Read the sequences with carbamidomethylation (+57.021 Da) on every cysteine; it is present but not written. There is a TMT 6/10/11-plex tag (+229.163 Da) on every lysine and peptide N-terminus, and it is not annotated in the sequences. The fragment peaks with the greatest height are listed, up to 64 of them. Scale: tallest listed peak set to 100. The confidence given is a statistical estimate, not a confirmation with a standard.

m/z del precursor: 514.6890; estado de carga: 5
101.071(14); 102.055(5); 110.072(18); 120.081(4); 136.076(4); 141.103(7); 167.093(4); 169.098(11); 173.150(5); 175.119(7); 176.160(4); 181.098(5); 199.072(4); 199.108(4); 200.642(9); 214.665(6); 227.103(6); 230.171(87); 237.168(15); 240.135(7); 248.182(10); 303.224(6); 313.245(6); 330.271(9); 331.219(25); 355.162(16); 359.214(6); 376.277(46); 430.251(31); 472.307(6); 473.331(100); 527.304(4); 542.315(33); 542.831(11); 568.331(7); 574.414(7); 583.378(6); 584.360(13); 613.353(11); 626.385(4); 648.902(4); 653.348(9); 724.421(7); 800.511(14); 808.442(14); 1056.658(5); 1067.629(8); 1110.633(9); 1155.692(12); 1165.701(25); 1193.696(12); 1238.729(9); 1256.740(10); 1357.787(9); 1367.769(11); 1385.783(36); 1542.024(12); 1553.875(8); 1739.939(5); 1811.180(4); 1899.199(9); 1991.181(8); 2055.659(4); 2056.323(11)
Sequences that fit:
- TPNAGGKATEPAADTGAQPK, near certain
Modified residues: only the fixed ones
Elemental formula: C102[13C]12H188N27[15N]3O36
Share of listed intensity explained: 65%
Bond coverage: 11 of 19
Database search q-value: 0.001
Protein: Zinc finger CCCH domain-containing protein 4 (ZC3H4, Q9UPT8)
Residues: 1153-1172
Organism: Homo sapiens
Observed mass: 2568.409 Da
Annotated peaks: 376.28 is y(1), 473.33 is y(2), 237.17 is y(2)^2+, 331.22 is b(1), 542.32 is b(3), 613.35 is b(4), 542.83 is b(7)^2+, 1155.69 is b(8), 1256.74 is b(9), 1385.78 is b(10), 1553.88 is b(12), 1739.94 is b(14), 583.38 is y(3)-18, 584.36 is y(3)-17, 653.35 is b(5)-17, 1067.63 is b(7)-17, 1238.73 is b(9)-18, 1367.77 is b(10)-18, 303.22 is a(1), 1357.79 is a(10), 141.10 is PA-28 internal, 169.10 is PA internal, 199.11 is EP-28 internal, 227.10 is EP internal, 240.14 is PAA internal, 355.16 is PAAD internal, 472.31 is GGK internal, 101.07 is immonium Q, 102.06 is immonium E, 230.17 is intact tag

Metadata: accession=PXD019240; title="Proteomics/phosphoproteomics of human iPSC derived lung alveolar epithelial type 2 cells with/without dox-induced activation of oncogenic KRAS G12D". organism=Homo sapiens. Human iPSC-derived alveolar epithelial type 2 cells (iAEC2s) engineered with a doxycycline-inducible oncogenic KRAS G12D cassette were used to model the earliest events of lung adenocarcinoma initiation. Dox-exposed and vehicle-exposed cells were compared by TMT-labelled deep proteomics and phosphoproteomics; all eight samples were pooled in one TMT set, so every run holds both conditions. Experimental condition: strain: iPSC line with NKX2-1 GFP and SFTPC tdTomato reporters; material: iPSC-derived alveolar epithelial type 2 cells; genotype: doxycycline-inducible KRAS G12D in AAVS1; extract: whole proteome; tmt mix: doxycycline vs vehicle. Digestion was done with trypsin. MS used: Q Exactive HF-X. Fragment peaks have been charge-reduced to 1+ wherever their charge could be determined.